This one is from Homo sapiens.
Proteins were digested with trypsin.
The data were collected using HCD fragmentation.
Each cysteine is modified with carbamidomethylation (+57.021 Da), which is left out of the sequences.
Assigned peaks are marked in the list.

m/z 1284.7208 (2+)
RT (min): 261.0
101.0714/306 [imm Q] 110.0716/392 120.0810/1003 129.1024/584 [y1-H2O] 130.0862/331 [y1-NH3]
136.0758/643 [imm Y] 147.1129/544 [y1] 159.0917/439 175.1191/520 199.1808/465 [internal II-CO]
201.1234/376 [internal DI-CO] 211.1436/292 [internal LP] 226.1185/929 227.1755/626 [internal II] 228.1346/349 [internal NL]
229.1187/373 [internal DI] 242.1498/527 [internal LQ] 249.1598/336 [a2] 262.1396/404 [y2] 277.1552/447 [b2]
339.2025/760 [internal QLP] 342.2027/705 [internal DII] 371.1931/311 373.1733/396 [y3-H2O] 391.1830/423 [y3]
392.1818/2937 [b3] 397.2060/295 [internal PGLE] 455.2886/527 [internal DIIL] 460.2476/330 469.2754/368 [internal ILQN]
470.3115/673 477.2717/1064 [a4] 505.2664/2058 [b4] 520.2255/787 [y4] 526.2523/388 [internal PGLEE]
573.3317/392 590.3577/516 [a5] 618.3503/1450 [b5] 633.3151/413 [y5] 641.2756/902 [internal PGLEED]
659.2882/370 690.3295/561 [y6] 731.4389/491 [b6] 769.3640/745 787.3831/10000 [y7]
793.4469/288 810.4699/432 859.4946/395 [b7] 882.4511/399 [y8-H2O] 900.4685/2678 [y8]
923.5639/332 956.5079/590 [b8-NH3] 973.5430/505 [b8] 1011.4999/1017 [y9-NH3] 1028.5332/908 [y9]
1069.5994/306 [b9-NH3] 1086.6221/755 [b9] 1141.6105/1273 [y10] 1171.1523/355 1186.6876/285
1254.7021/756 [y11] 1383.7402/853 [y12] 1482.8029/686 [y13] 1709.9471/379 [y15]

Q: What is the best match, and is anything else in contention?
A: LYDIILQNLVELLQLPGLEEDK
Confidence: 0.99
Other possibilities: none

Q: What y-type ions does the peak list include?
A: y1, y2, y3, y4, y5, y6, y7, y8, y9, y10, y11, y12, y13 and y15.